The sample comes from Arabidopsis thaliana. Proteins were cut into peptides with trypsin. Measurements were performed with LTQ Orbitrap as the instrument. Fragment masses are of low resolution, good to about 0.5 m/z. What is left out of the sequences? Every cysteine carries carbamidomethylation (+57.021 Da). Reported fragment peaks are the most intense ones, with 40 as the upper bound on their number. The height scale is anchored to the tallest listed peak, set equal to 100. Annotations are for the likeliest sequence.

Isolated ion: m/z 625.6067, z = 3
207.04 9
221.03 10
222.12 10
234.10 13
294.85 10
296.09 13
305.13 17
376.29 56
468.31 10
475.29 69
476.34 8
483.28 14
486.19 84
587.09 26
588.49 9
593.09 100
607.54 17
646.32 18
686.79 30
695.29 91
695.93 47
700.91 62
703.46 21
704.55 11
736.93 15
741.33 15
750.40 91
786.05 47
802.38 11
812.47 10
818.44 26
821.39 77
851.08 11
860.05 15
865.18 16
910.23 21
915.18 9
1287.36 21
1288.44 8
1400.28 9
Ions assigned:
234.10  y2+
305.13  y3+
376.29  y4+
475.29  y5+
588.49  y6+
294.85  y6++
703.46  y7+
818.44  y8+
483.28  y9++
695.29  y12++
802.38  y14++
860.05  y15++
486.19  b5+
910.23  b8+
587.09  b10++
1287.36  b11+
700.91  b12++
750.40  b13++
786.05  b14++
821.39  b15++
865.18  b16++
646.32  y12-H3PO4++
851.08  y15-H2O++
741.33  b13-H2O++
736.93  b14-H3PO4++
812.47  b15-H2O++
686.79  y12-NH3++ or y12-H2O++
593.09  precursor-H3PO4+++
476.34  y5+ M+1
704.55  y7+ M+1
1288.44  b11+ M+1
First choice: GVDDVS(+79.97)QEFDDLVAASK (confidence 0.99)
Modifications: phosphorylation on S6
Chemical formula: C76H120N19O34P
Share of listed intensity explained: 89%
Backbone bonds with an ion: 12 of 16
From protein: Sugar transport protein 1 (STP1, P23586)
Position in protein: 247-263
Species: Arabidopsis thaliana
Stretches of unproven order: G1-V2, D4-V5, S6-E8